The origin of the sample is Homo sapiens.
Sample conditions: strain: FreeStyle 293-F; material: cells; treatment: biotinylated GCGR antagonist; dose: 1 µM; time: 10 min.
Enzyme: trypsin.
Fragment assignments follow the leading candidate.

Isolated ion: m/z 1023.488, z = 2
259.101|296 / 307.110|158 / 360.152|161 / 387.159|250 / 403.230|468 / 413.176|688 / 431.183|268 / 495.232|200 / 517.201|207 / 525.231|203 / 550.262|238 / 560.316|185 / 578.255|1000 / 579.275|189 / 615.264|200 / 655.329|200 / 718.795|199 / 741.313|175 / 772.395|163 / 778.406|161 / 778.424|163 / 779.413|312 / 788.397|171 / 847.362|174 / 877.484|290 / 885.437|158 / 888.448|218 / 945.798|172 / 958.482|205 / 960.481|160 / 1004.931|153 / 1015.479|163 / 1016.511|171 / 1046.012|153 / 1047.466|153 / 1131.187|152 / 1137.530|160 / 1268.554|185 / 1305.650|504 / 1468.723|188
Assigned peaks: {"403.230": "y3", "778.406": "y6", "877.484": "y7", "1305.650": "y11", "1468.723": "y12", "259.101": "b2", "360.152": "b3", "431.183": "b4", "578.255": "b5", "741.313": "b6", "1268.554": "b11", "885.437": "y15-18^2+", "413.176": "b4-18", "550.262": "a5"}
Hits:
#1 [Carbamidomethyl]-NSTAFYNNAEVFEVVER	75%
Measured neutral mass: 2044.961 Da